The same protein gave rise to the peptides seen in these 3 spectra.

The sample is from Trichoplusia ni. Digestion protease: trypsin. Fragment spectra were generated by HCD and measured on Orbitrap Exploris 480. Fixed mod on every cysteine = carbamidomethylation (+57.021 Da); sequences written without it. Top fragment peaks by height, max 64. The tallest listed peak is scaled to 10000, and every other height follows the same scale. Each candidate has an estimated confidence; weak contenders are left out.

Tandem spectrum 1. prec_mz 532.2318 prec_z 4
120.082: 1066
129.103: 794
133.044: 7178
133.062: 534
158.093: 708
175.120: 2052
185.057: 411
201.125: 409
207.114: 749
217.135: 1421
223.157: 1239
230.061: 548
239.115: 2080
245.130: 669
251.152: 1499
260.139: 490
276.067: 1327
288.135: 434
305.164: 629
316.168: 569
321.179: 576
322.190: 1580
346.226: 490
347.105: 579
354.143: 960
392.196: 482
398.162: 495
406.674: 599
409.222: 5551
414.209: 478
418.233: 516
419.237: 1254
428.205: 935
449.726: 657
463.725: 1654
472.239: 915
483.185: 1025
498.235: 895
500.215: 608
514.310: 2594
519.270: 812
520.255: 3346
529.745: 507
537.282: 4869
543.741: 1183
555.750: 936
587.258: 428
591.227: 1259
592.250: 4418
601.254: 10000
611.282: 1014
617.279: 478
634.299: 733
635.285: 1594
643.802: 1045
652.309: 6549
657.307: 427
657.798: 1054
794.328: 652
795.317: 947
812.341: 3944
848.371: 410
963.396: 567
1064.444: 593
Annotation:
601.254 → b10++
133.044 → C(cam) immonium
652.309 → y5+
409.222 → y3+
537.282 → y4+
592.250 → b10-H2O++
812.341 → y6+
520.255 → y4-NH3+
239.115 → b2+
175.120 → y1+
463.725 → b8++
635.285 → y5-NH3+
322.190 → y2+
217.135 → internal PF-CO
276.067 → internal CD
591.227 → internal PFACD
543.741 → b9++
120.082 → F immonium
657.798 → b11++
483.185 → b4+
611.282 → b5+
354.143 → b3+
428.205 → b7++
519.270 → y4-H2O+
634.299 → y5-H2O+
158.093 → y1-NH3+
245.130 → internal PF
794.328 → y6-H2O+
305.164 → y2-NH3+
406.674 → y6++
347.105 → internal ACD
316.168 → internal PFA
398.162 → y6-NH3++
260.139 → y4-H2O++
392.196 → y3-NH3+
Putative peptide: HTDEKPFACDLCDQSFR
Conf.: 99%

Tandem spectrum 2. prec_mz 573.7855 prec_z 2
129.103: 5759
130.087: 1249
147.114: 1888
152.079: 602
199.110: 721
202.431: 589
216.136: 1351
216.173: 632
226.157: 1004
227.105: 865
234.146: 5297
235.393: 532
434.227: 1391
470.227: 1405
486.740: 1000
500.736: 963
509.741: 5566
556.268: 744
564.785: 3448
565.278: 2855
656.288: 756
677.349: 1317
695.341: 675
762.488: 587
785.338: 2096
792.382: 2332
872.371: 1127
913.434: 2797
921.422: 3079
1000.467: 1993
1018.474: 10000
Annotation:
1018.474 → y9+
129.103 → y1-H2O+
509.741 → y9++
234.146 → y2+
564.785 → prec-H2O++
921.422 → y8+
565.278 → prec-NH3++
913.434 → b8+
792.382 → y7+
1000.467 → b9+
147.114 → y1+
470.227 → b4+
434.227 → y4+
216.136 → y2-H2O+
677.349 → y6+
130.087 → y1-NH3+
226.157 → b2+
500.736 → b9++
227.105 → internal PE
656.288 → internal PEDKDA
199.110 → internal PE-CO
695.341 → b6-H2O+
Putative peptide: KPEDKDAESK
Conf.: 99%

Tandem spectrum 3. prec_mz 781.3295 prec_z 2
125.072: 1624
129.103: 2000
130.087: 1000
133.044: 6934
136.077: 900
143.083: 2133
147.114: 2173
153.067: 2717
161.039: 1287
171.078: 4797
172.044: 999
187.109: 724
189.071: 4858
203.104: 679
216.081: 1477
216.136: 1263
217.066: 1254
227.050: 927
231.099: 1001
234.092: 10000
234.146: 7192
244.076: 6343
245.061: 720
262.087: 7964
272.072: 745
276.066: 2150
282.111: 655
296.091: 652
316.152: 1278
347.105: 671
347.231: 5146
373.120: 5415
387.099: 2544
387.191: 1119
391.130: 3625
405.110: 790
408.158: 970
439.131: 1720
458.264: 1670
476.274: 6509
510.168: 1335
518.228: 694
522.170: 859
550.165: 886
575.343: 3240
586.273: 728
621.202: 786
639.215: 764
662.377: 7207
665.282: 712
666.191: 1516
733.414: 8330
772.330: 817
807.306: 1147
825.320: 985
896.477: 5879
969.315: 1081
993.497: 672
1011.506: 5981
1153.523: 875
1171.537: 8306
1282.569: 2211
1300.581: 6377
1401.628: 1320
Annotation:
234.092 → a2+
733.414 → y7+
1171.537 → y10+
262.087 → b2+
662.377 → y6+
234.146 → y2+
133.044 → a1+
476.274 → y4+
1300.581 → y11+
244.076 → b2-H2O+
1011.506 → y9+
896.477 → y8+
373.120 → b3-H2O+
347.231 → y3+
391.130 → b3+
575.343 → y5+
387.099 → internal ECD-H2O
1282.569 → y11-H2O+
147.114 → y1+
276.066 → internal CD
129.103 → y1-H2O+
439.131 → internal CDY
458.264 → y4-H2O+
666.191 → b5+
510.168 → internal CDYA
1401.628 → y12+
316.152 → internal SVE
216.136 → y2-H2O+
387.191 → internal ASVE
969.315 → b8-H2O+
231.099 → internal TE
130.087 → y1-NH3+
136.077 → Y immonium
1153.523 → y10-H2O+
772.330 → prec-H2O++
405.110 → internal ECD
586.273 → y10++
187.109 → internal SV
203.104 → internal TE-CO
993.497 → y9-H2O+
Putative peptide: CTECDYASVELSK
Conf.: 99%

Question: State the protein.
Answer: Transcriptional repressor CTCFL-like (LOC113503682, A0A7E5WLA4).

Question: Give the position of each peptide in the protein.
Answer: KPEDKDAESK (12-21), CTECDYASVELSK (270-282), HTDEKPFACDLCDQSFR (433-449).

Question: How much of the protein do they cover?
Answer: 40 of 687 residues, which is 6%.